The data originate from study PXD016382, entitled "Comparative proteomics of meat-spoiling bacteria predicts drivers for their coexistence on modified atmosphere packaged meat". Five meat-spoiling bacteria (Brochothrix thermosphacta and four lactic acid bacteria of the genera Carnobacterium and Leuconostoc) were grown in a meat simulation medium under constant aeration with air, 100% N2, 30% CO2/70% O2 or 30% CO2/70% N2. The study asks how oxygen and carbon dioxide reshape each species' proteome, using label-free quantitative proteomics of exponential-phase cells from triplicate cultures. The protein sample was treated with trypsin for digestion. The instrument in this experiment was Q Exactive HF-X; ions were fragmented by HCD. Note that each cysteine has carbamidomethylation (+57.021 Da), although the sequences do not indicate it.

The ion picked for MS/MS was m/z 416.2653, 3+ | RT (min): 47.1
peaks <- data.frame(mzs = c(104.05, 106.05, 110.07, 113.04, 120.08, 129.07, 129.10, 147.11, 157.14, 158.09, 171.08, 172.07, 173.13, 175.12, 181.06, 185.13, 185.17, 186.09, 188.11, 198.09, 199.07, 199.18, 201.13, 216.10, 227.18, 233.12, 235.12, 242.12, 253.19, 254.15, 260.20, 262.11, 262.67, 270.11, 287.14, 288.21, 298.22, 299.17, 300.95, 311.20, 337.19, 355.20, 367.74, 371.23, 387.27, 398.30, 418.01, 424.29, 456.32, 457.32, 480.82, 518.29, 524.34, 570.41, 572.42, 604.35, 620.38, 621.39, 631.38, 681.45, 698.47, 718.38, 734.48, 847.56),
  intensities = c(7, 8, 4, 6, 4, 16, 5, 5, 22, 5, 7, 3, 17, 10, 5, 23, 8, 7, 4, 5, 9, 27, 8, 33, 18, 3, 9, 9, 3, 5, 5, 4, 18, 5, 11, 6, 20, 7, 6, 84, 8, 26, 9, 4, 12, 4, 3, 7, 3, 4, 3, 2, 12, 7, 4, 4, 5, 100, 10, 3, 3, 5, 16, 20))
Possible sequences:
1. TNAILLPHVIR 99%
Formula: C57H99N17O14
Precursor error: +14.7 ppm
Backbone bonds with an ion: 9 of 10
Protein: Aldehyde-alcohol dehydrogenase (adhE, A0AAW9JXB7)
Location: 747-757
Organism: Carnobacterium maltaromaticum
Residues whose order the peaks leave open: T1-N2
Peak annotations: 110.07 = immonium H; 157.14 = internal-AI-CO; 158.09 = y1-NH3; 175.12 = y1; 185.13 = internal-AI; 186.09 = internal-NA; 188.11 = a2; 198.09 = b2-H2O; 199.07 = b2-NH3; 199.18 = internal-IL-CO; 216.10 = b2; 227.18 = internal-IL; 235.12 = internal-PH; 262.67 = y4^2; 270.11 = b3-NH3; 287.14 = b3; 288.21 = y2; 298.22 = internal-AIL; 299.17 = internal-NAI; 311.20 = y5^2; 367.74 = y6^2; 387.27 = y3; 424.29 = y7^2; 480.82 = y8^2; 524.34 = y4; 621.39 = y5; 734.48 = y6; 847.56 = y7